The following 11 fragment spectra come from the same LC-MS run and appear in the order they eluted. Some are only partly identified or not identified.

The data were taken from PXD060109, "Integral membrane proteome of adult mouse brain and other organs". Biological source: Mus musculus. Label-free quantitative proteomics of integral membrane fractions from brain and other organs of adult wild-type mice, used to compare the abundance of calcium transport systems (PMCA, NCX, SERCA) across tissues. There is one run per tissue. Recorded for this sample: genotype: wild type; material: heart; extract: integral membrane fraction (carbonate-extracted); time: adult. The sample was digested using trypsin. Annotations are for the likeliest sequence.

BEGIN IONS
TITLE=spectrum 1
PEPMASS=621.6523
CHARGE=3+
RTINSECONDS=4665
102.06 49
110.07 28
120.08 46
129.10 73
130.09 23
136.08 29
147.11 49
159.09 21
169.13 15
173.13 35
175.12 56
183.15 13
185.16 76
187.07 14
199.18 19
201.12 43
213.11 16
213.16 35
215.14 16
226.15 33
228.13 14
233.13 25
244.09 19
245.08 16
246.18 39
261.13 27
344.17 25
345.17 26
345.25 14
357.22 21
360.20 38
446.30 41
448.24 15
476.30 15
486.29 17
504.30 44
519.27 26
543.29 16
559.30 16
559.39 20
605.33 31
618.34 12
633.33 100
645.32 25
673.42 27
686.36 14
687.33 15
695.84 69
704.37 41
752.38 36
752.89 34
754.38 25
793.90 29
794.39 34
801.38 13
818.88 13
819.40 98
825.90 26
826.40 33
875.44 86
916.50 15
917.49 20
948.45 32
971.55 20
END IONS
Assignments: 175.12 is y(1) +R | 448.24 is y(3) +IC(cam) | 519.27 is y(4) +A | 618.34 is y(5) +V | 875.44 is y(8) +GT(fo)A | 559.30 is y(10)²⁺ +NK | 645.32 is y(12)²⁺ +GD | 695.84 is y(13)²⁺ +T | 752.38 is y(14)²⁺ +I | 825.90 is y(15)²⁺ +M(ox) | 213.16 is b(2) +VI | 360.20 is b(3) +M(ox) | 801.38 is y(7)-NH3 | 687.33 is y(13)-NH3²⁺ | 793.90 is y(15)-CH4SO²⁺ | 185.16 is a(2) | 826.40 is y(15)²⁺ isotope
Top hit: VIM(ox)ITGDNKGT(fo)AVAIC(cam)R
Confidence: 85%
Next best: nothing close
Monoisotopic mass: 1861.9390 Da
Precursor mass error: -2.1 ppm
Bond coverage: 10 of 16
From protein: Sarcoplasmic/endoplasmic reticulum calcium ATPase 2 (Atp2a2, O55143)
Residues: 620-636

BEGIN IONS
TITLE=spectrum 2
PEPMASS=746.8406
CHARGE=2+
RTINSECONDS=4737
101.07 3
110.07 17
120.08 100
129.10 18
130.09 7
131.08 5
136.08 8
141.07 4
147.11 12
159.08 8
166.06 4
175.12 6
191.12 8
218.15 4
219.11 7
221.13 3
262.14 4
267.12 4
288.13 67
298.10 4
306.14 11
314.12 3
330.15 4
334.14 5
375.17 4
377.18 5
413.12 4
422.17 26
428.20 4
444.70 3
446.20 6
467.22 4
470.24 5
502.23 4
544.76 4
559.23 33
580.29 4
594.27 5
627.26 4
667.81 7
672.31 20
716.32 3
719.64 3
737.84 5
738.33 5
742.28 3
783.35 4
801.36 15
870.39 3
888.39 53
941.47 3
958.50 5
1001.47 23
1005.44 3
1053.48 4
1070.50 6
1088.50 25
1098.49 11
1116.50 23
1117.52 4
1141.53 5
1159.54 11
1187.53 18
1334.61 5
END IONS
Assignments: 147.11 is y(1) +K | 262.14 is y(2) +D | 422.17 is y(3) +C(cam) | 559.23 is y(4) +H | 672.31 is y(5) +L | 801.36 is y(6) +E | 888.39 is y(7) +S | 444.70 is y(7)²⁺ | 1001.47 is y(8) +L | 1116.50 is y(9) +S(fo) | 1187.53 is y(10) +A | 594.27 is y(10)²⁺ | 1334.61 is y(11) +F | 667.81 is y(11)²⁺ | 159.08 is b(2) +GT | 306.14 is b(3) +F | 377.18 is b(4) +A | 129.10 is y(1)-H2O | 130.09 is y(1)-NH3 | 783.35 is y(6)-H2O | 1098.49 is y(9)-H2O | 141.07 is b(2)-H2O | 288.13 is b(3)-H2O | 131.08 is a(2) | 737.84 is p-H2O²⁺ | 738.33 is p-NH3²⁺ | 191.12 is internal FA-CO | 219.11 is internal FA | 298.10 is internal HC(cam) | 334.14 is internal FAS(fo) | 413.12 is internal HC(cam)D | 467.22 is internal SELH | 110.07 is immonium H | 120.08 is immonium F
Top hit: GTFAS(fo)LSELHC(cam)DK
Confidence: 90%
Next best: nothing close
Monoisotopic mass: 1491.6664 Da
Precursor mass error: +0.2 ppm
Bond coverage: 11 of 12

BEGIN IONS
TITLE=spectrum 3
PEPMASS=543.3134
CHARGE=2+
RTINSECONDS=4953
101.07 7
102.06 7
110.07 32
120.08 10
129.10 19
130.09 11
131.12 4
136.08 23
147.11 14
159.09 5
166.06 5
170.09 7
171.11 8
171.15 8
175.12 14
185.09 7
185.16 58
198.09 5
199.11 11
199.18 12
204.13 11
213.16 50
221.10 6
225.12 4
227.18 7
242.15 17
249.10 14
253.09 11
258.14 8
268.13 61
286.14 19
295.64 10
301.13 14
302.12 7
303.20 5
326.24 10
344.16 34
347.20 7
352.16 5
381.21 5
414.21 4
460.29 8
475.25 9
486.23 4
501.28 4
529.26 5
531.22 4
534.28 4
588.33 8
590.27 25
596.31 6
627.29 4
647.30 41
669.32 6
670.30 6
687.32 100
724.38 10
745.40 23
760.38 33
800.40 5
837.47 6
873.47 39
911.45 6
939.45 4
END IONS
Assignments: 147.11 is y(1) +K | 204.13 is y(2) +G | 303.20 is y(3) +V | 475.25 is y(5) +S(fo)G | 295.64 is y(6)²⁺ +D | 647.30 is y(7) +G | 760.38 is y(8) +L | 873.47 is y(9) +I | 213.16 is b(2) +VI | 326.24 is b(3) +I | 129.10 is y(1)-H2O | 130.09 is y(1)-NH3 | 185.16 is a(2) | 286.14 is internal LGD
Top hit: VIILGDS(fo)GVGK
Confidence: 85%
Next best: nothing close
Monoisotopic mass: 1084.6128 Da
Precursor mass error: -0.5 ppm
Bond coverage: 8 of 10
From protein: Ras-related protein Rab-7a (Rab7a, P51150)
Residues: 11-21

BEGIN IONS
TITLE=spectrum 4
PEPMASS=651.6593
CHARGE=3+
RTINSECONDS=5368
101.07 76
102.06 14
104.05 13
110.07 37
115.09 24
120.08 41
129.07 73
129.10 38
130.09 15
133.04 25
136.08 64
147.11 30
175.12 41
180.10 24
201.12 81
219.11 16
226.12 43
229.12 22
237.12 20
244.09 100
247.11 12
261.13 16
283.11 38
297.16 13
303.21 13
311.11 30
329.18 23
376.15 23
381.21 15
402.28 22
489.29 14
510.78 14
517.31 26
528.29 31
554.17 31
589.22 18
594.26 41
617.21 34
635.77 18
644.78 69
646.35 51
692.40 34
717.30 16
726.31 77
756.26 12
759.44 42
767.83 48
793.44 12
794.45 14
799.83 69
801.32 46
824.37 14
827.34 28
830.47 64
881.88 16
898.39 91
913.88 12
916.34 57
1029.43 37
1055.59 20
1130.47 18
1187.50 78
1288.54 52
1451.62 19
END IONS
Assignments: 175.12 is y(1) +R | 303.21 is y(2) +K | 402.28 is y(3) +V | 517.31 is y(4) +D | 646.35 is y(5) +E | 759.44 is y(6) +L | 830.47 is y(7) +A | 1055.59 is y(9) +PQ | 528.29 is y(9)²⁺ | 617.21 is b(5) | 827.34 is b(7) +PL | 898.39 is b(8) +A | 767.83 is b(14)-NH3²⁺ | 589.22 is a(5) | 297.16 is internal APQ | 101.07 is immonium Q | 102.06 is immonium E | 110.07 is immonium H | 120.08 is immonium F | 133.04 is immonium C(cam)
Top hit: (fo)-SC(cam)FGHPLAPQALEDVKR
Confidence: 55%
Next best: S(fo)C(cam)FGHPLAPQALEDVKR (25%)

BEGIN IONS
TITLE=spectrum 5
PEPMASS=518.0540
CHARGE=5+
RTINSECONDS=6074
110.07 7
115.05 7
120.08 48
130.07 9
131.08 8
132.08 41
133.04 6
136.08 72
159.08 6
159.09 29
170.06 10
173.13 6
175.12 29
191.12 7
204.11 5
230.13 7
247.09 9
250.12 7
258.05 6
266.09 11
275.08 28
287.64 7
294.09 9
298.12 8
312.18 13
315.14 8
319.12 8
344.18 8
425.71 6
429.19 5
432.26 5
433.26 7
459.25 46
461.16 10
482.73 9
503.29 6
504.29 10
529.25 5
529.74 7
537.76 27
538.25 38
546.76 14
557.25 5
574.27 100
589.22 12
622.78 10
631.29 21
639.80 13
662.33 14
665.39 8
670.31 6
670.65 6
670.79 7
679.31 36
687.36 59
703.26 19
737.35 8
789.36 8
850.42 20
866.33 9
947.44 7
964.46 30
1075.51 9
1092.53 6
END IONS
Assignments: none
Top hit: unknown

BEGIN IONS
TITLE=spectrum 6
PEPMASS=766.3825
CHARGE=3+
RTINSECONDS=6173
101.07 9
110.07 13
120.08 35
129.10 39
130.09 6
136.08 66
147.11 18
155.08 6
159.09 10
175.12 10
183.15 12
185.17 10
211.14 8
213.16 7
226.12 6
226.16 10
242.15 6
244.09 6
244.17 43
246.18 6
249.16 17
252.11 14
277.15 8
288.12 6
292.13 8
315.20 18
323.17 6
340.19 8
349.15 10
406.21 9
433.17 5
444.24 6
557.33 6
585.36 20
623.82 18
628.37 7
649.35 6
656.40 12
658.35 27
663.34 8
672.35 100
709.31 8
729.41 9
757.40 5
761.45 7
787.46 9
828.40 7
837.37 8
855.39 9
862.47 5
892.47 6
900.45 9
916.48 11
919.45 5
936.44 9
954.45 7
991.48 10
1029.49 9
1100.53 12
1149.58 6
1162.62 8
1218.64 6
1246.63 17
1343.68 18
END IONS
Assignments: 147.11 is y(1) +K | 244.17 is y(2) +P | 315.20 is y(3) +A | 444.24 is y(4) +E | 557.33 is y(5) +I | 628.37 is y(6) +A | 729.41 is y(7) +T | 892.47 is y(8) +Y | 1149.58 is y(11) +GAT(fo) | 1246.63 is y(12) +P | 623.82 is y(12)²⁺ | 1343.68 is y(13) +P | 672.35 is y(13)²⁺ | 277.15 is b(2) +LY | 855.39 is b(7) | 954.45 is b(8) +V | 129.10 is y(1)-H2O | 130.09 is y(1)-NH3 | 226.16 is y(2)-H2O | 663.34 is y(13)-H2O²⁺ | 709.31 is b(6)-H2O | 837.37 is b(7)-H2O | 936.44 is b(8)-H2O | 249.16 is a(2) | 155.08 is internal PG | 226.12 is internal PGA | 288.12 is internal TEG | 292.13 is internal YQ | 323.17 is internal PPGA | 349.15 is internal GYQ | 101.07 is immonium Q | 136.08 is immonium Y
Top hit: LYTEGYQVPPGAT(fo)YTAIEAPK
Confidence: 85%
Next best: nothing close
Monoisotopic mass: 2296.1263 Da
Precursor mass error: -0.3 ppm
Bond coverage: 13 of 20
From protein: NADH dehydrogenase [ubiquinone] iron-sulfur protein 2, mitochondrial (Ndufs2, Q91WD5)
Residues: 384-404

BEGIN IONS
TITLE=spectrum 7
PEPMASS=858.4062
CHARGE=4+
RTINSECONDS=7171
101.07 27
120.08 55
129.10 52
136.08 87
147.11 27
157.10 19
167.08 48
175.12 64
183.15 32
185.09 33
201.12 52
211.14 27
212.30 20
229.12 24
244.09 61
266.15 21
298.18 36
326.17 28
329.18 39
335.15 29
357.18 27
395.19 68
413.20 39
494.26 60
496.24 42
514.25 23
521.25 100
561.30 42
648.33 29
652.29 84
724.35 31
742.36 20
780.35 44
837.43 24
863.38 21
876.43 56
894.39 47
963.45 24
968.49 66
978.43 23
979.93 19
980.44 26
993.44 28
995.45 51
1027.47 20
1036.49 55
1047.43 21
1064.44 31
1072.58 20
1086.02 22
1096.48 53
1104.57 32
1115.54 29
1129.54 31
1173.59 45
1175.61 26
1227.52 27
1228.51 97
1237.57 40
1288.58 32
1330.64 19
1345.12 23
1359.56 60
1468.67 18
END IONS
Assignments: 175.12 is y(1) +R | 335.15 is y(2) +C(cam) | 521.25 is y(4) +SV | 652.29 is y(5) +M | 780.35 is y(6) +Q | 894.39 is y(7) +N | 995.45 is y(8) +T | 1096.48 is y(9) +T | 1468.67 is y(13) | 979.93 is y(17)²⁺ | 1036.49 is y(18)²⁺ +I | 1086.02 is y(19)²⁺ +V | 724.35 is y(19)³⁺ | 1129.54 is y(20)²⁺ +S | 1288.58 is y(23)²⁺ +GC(cam)T | 1345.12 is y(24)²⁺ +L | 229.12 is b(2) +(fo)-SL | 326.17 is b(3) +P | 413.20 is b(4) +S | 742.36 is b(7) +VET | 1027.47 is y(18)-H2O²⁺ | 395.19 is b(4)-H2O | 494.26 is b(5)-H2O | 837.43 is b(8)-H2O | 201.12 is a(2) | 298.18 is a(3) | 157.10 is internal PS-CO | 167.08 is internal PS-H2O | 183.15 is internal LP-CO | 185.09 is internal PS | 211.14 is internal LP | 101.07 is immonium Q | 980.44 is y(17)²⁺ isotope
Top hit: (fo)-SLPSVETLGC(cam)TSVIC(cam)SDKTGTLTTNQMSVC(cam)R
Confidence: 65%
Next best: S(fo)LPSVETLGC(cam)TSVIC(cam)SDKTGTLTTNQMSVC(cam)R (15%); SLPS(fo)VETLGC(cam)TSVIC(cam)SDKTGTLTTNQMSVC(cam)R (10%)

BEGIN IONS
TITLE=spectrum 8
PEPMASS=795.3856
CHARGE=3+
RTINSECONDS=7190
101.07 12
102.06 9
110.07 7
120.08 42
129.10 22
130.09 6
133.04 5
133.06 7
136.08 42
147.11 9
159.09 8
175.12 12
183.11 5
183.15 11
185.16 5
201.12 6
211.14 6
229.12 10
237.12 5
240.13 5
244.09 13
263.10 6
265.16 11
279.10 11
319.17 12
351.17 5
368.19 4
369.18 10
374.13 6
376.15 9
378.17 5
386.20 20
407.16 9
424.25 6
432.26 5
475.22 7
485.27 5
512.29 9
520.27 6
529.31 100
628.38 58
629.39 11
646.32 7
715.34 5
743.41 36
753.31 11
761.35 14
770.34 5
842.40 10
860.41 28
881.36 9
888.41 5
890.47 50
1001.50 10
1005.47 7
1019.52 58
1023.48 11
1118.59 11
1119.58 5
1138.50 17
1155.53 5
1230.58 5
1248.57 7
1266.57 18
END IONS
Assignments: 175.12 is y(1) +R | 319.17 is y(3) +GS | 432.26 is y(4) +I | 529.31 is y(5) +P | 265.16 is y(5)²⁺ | 628.38 is y(6) +V | 743.41 is y(7) +D | 890.47 is y(8) +F | 1019.52 is y(9) +E | 1118.59 is y(10) +V | 386.20 is b(3) +KT(fo)Q | 646.32 is b(5) +PY | 761.35 is b(6) +D | 860.41 is b(7) +V | 1023.48 is b(8) +Y | 1138.50 is b(9) +D | 1266.57 is b(10) +Q | 512.29 is y(5)-NH3 | 1001.50 is y(9)-H2O | 240.13 is b(2)-H2O | 368.19 is b(3)-H2O | 369.18 is b(3)-NH3 | 842.40 is b(7)-H2O | 1005.47 is b(8)-H2O | 1248.57 is b(10)-H2O | 183.15 is internal PI-CO | 201.12 is internal VE-CO | 211.14 is internal PI | 229.12 is internal VE | 244.09 is internal DQ | 263.10 is internal FD | 279.10 is internal YD | 376.15 is internal PYD | 378.17 is internal YDV | 407.16 is internal YDQ | 475.22 is internal PYDV | 753.31 is internal PYDVYD | 101.07 is immonium Q | 102.06 is immonium E | 120.08 is immonium F | 136.08 is immonium Y
Top hit: KT(fo)QPYDVYDQVEFDVPIGSR
Confidence: 80%
Next best: (fo)-KTQPYDVYDQVEFDVPIGSR (5%)
From protein: NADH dehydrogenase [ubiquinone] iron-sulfur protein 2, mitochondrial (Ndufs2, Q91WD5)
Residues: 304-323

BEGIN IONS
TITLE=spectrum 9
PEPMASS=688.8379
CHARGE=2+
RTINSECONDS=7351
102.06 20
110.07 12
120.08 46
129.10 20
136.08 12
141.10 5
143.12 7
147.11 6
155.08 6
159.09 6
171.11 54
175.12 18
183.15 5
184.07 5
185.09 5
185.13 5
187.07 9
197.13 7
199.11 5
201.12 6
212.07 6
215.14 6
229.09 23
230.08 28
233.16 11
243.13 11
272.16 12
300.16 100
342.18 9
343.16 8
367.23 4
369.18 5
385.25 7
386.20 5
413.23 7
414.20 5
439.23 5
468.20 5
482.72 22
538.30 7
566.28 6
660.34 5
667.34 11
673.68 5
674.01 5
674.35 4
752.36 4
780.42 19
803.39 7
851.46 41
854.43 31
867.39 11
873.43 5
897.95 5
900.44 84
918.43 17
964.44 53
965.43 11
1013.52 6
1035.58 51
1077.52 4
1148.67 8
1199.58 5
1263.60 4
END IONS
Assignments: 175.12 is y(1) +R | 566.28 is y(4) +IM(ox)M | 752.36 is y(5) +W | 867.39 is y(6) +S(fo) | 964.44 is y(7) +P | 482.72 is y(7)²⁺ | 1077.52 is y(8) +L | 1263.60 is y(10) +GE | 171.11 is b(2) +LG | 300.16 is b(3) +E | 413.23 is b(4) +L | 803.39 is y(6)-CH4SO | 900.44 is y(7)-CH4SO | 1013.52 is y(8)-CH4SO | 1199.58 is y(10)-CH4SO | 143.12 is a(2) | 272.16 is a(3) | 385.25 is a(4) | 102.06 is immonium E | 159.09 is immonium W
Top hit: LGELPS(fo)WIM(ox)MR
Confidence: 50%
Next best: LGELPS(fo)WIMM(ox)R (40%)
From protein: ATP synthase F(0) complex subunit f, mitochondrial (Atp5mf, P56135)
Residues: 17-27

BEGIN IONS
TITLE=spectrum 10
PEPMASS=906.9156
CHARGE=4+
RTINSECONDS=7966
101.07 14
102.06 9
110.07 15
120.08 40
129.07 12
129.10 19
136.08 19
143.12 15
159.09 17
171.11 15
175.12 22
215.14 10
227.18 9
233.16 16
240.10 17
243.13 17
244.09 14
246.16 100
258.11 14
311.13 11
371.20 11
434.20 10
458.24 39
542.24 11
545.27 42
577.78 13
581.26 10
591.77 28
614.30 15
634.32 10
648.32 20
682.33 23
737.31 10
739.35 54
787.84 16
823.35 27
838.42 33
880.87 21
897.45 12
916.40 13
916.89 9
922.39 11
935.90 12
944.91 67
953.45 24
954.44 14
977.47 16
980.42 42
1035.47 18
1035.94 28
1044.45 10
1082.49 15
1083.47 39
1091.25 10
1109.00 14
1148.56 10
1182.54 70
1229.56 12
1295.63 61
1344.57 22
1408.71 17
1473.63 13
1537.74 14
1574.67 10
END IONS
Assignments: 175.12 is y(1) +R | 246.16 is y(2) +A | 458.24 is y(4) +PD | 545.27 is y(5) +S | 682.33 is y(6) +H | 739.35 is y(7) +G | 838.42 is y(8) +V | 953.45 is y(9) +D | 1082.49 is y(10) +E | 1229.56 is y(11) +F | 1344.57 is y(12) +S(fo) | 1473.63 is y(13) +E | 737.31 is y(13)²⁺ | 1574.67 is y(14) +T | 787.84 is y(14)²⁺ | 823.35 is y(15)²⁺ +A | 880.87 is y(16)²⁺ +D | 916.40 is y(17)²⁺ +A | 944.91 is y(18)²⁺ +G | 980.42 is y(19)²⁺ +A | 1044.45 is y(20)²⁺ +Q | 614.30 is b(5) | 954.44 is b(9) | 1083.47 is b(10) +E | 542.24 is b(10)²⁺ | 1182.54 is b(11) +V | 591.77 is b(11)²⁺ | 1295.63 is b(12) +L | 648.32 is b(12)²⁺ | 1408.71 is b(13) +L | 1537.74 is b(14) +E | 897.45 is b(17)²⁺ +QAG | 935.90 is y(18)-H2O²⁺ | 1035.94 is y(20)-NH3²⁺ | 233.16 is a(2) | 129.07 is internal AG | 215.14 is internal LE-CO | 227.18 is internal LL | 240.10 is internal EQ-H2O | 243.13 is internal LE | 244.09 is internal GGE | 258.11 is internal EQ | 371.20 is internal LEQ | 101.07 is immonium Q | 102.06 is immonium E | 110.07 is immonium H | 120.08 is immonium F
Top hit: FLSEHPGGEEVLLEQAGADATES(fo)FEDVGHSPDAR
Confidence: 90%
Next best: nothing close
Monoisotopic mass: 3623.6288 Da
Precursor mass error: +1.2 ppm
Bond coverage: 25 of 33
From protein: Cytochrome b5 type B (Cyb5b, Q9CQX2)
Residues: 51-84

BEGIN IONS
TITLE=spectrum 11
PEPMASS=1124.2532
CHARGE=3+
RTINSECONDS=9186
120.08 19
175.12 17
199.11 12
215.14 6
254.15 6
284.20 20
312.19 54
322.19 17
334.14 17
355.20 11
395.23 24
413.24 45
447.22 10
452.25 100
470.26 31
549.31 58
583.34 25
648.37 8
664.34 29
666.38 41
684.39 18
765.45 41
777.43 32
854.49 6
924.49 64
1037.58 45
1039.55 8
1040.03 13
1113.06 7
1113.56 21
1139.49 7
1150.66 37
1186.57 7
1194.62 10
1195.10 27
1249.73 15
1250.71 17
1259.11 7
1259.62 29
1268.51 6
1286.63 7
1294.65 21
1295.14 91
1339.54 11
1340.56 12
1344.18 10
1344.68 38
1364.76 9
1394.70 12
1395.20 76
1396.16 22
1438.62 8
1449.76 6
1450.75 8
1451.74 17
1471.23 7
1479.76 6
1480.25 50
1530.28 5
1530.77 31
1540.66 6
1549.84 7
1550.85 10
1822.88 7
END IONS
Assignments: 175.12 is y(1) +R | 322.19 is y(2) +F | 549.31 is y(4) +NI | 664.34 is y(5) +D | 777.43 is y(6) +I | 924.49 is y(7) +F | 1037.58 is y(8) +L | 1150.66 is y(9) +L | 1249.73 is y(10) +V | 1364.76 is y(11) +D | 1549.84 is y(13) +GQ | 1039.55 is y(17)²⁺ | 1113.06 is y(18)²⁺ +F | 1259.11 is y(20)²⁺ +EY | 1294.65 is y(21)²⁺ +A | 1344.18 is y(22)²⁺ +V | 1394.70 is y(23)²⁺ +T | 1479.76 is y(25)²⁺ +GL | 1530.28 is y(26)²⁺ +T | 199.11 is b(2) +(fo)-VA | 312.19 is b(3) +L | 413.24 is b(4) +T | 470.26 is b(5) +G | 583.34 is b(6) +L | 684.39 is b(7) +T | 854.49 is b(9) +VA | 1449.76 is b(13) | 1471.23 is y(25)-NH3²⁺ | 395.23 is b(4)-H2O | 452.25 is b(5)-H2O | 666.38 is b(7)-H2O | 765.45 is b(8)-H2O | 284.20 is a(3) | 215.14 is internal LT | 120.08 is immonium F | 1450.75 is b(13) isotope | 1550.85 is y(13) isotope
Top hit: (fo)-VALTGLTVAEYFRDQEGQDVLLFIDNIFR
Confidence: 90%
Next best: nothing close
Monoisotopic mass: 3369.7245 Da
Precursor mass error: +3.9 ppm
Bond coverage: 22 of 28
From protein: ATP synthase F(1) complex catalytic subunit beta, mitochondrial (Atp5f1b, P56480)
Residues: 282-310